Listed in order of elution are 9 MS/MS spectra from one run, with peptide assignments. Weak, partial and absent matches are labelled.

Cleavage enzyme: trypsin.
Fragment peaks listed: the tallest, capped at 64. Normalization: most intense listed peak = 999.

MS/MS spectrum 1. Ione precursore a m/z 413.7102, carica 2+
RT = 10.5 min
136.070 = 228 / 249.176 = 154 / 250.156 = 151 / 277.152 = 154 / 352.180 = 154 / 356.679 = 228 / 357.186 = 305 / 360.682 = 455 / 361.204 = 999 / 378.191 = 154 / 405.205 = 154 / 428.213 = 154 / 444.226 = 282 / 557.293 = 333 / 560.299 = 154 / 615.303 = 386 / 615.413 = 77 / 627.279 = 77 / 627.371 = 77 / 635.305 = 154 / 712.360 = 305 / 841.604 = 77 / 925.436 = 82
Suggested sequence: none found

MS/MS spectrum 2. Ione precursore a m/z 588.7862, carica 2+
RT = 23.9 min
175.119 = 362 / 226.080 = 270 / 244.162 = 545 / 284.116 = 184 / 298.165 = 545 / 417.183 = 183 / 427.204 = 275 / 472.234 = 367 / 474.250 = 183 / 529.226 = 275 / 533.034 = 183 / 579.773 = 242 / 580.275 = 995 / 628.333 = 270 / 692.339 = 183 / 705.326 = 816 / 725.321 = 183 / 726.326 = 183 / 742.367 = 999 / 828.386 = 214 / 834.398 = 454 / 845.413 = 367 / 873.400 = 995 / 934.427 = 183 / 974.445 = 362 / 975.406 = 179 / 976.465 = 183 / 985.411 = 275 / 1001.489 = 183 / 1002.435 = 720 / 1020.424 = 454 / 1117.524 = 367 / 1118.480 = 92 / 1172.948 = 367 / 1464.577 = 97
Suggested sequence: RWEGVNMER (0.90)
Calculated mass: 1175.5506 Da | Backbone bonds with an ion: 7 of 8
Explained peaks: y1 = 175.119, y3-H2O = 417.183, b3 = 472.234, precursor-H2O++ = 579.773, precursor-NH3++ = 580.275, b5 = 628.333, y6 = 705.326, b6-NH3 = 725.321, b6 = 742.367, y7 = 834.398, a7 = 845.413, b7 = 873.400, a8 = 974.445, b8-NH3 = 985.411, b8 = 1002.435, y8 = 1020.424

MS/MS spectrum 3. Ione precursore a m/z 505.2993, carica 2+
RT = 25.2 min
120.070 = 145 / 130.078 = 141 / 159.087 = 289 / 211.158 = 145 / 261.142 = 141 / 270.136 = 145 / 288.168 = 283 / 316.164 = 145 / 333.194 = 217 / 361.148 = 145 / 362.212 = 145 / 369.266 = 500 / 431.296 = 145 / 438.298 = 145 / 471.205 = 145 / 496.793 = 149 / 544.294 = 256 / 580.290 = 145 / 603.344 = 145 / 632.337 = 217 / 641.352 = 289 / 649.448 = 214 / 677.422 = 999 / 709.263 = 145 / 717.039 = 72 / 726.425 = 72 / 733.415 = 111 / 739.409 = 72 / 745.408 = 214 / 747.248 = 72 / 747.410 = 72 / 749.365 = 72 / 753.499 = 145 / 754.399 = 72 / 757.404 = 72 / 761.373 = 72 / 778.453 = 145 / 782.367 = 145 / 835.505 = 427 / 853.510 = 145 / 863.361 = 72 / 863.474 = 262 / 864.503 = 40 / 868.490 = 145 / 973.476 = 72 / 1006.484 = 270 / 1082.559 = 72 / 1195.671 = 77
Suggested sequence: RVLPPNWK (0.90)
Calculated mass: 1008.5869 Da | Backbone bonds with an ion: 5 of 7
Explained peaks: y2-NH3 = 316.164, y2 = 333.194, b3 = 369.266, precursor-NH3++ = 496.793, y4 = 544.294, y5 = 641.352, b6 = 677.422, a7 = 835.505, y7 = 853.510, b7 = 863.474

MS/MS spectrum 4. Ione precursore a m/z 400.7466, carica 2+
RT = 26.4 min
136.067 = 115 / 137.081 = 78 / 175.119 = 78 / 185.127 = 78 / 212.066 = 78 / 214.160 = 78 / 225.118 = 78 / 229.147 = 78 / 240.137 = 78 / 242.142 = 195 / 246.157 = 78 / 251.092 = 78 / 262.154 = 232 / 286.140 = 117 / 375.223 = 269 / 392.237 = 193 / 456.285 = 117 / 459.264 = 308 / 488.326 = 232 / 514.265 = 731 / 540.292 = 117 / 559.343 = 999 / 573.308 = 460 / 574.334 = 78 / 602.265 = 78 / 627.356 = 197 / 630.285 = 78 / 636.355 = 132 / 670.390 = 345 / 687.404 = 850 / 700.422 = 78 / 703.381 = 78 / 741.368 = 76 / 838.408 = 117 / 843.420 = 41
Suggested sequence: unidentified

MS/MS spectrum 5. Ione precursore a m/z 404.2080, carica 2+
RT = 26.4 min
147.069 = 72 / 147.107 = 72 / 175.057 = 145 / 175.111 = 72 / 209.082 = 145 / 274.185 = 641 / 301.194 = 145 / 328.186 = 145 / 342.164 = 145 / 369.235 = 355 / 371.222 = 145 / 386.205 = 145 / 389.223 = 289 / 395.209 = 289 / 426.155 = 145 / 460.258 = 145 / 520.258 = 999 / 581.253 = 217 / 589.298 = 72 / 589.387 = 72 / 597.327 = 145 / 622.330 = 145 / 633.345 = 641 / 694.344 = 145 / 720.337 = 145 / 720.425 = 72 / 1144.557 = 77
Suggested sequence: SSIMDVR (0.90)
Calculated mass: 806.3956 Da | Backbone bonds with an ion: 4 of 6
Explained peaks: y2 = 274.185, y3 = 389.223, precursor-H2O++ = 395.209, y4 = 520.258, y5 = 633.345

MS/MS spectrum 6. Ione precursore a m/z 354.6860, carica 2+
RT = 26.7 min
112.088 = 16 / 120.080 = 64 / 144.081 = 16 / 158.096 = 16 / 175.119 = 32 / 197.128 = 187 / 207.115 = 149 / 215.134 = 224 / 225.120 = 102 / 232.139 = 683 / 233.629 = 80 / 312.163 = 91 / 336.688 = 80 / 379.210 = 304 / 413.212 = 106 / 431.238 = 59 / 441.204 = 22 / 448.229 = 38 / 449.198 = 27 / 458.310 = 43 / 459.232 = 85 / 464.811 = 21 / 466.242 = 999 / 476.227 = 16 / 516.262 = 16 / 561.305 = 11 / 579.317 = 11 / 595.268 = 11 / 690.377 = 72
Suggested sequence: no peptide assigned

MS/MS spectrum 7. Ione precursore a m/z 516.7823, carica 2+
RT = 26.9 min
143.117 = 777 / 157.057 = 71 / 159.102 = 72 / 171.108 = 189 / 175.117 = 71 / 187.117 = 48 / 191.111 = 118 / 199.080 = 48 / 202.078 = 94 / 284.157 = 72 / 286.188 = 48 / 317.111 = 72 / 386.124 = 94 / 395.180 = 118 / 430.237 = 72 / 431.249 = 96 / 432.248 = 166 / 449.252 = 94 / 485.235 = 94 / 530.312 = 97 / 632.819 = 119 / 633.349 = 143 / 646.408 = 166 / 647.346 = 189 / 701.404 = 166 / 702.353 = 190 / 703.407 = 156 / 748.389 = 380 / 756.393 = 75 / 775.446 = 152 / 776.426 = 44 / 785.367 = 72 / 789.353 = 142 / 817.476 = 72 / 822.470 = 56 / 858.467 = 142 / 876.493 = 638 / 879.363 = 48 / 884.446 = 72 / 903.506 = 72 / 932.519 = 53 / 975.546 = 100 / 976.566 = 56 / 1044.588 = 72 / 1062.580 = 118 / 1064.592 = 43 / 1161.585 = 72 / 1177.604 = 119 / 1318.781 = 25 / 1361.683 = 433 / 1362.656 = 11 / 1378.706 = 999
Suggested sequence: unidentified

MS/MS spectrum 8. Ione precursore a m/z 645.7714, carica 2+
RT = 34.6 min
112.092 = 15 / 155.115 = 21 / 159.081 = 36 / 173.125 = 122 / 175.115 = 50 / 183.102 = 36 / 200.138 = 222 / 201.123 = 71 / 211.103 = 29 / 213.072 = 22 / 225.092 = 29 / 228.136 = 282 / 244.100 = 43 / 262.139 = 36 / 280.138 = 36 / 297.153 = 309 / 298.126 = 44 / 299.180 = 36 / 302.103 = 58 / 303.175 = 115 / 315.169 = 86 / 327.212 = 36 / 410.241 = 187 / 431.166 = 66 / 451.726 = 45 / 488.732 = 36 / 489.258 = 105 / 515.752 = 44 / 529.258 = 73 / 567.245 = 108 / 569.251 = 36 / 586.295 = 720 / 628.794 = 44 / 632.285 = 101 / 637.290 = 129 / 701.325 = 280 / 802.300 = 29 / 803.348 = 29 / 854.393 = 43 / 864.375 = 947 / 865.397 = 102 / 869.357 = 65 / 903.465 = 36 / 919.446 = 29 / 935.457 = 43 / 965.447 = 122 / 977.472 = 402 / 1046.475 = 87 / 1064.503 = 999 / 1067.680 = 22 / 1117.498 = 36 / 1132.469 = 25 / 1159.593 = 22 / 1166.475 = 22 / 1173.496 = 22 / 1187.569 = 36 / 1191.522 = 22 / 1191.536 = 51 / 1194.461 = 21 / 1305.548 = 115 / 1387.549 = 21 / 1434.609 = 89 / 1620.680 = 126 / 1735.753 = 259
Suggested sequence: none found

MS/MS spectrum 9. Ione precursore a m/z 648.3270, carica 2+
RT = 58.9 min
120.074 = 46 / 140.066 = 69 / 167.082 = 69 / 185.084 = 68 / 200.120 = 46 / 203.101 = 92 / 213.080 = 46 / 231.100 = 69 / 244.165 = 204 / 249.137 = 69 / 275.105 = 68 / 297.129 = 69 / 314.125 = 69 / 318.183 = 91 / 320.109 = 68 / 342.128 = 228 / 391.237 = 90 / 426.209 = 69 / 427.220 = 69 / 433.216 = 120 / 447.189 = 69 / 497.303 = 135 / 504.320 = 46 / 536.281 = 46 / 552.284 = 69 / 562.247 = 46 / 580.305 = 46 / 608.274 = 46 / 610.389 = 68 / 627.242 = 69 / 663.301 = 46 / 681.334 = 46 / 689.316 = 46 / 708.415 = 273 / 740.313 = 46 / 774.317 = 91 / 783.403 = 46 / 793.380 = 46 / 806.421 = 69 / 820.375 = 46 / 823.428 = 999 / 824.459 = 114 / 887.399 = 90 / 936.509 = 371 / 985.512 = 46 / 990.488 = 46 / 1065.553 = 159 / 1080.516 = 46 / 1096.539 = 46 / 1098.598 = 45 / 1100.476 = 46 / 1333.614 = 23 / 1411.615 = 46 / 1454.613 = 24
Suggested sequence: unassigned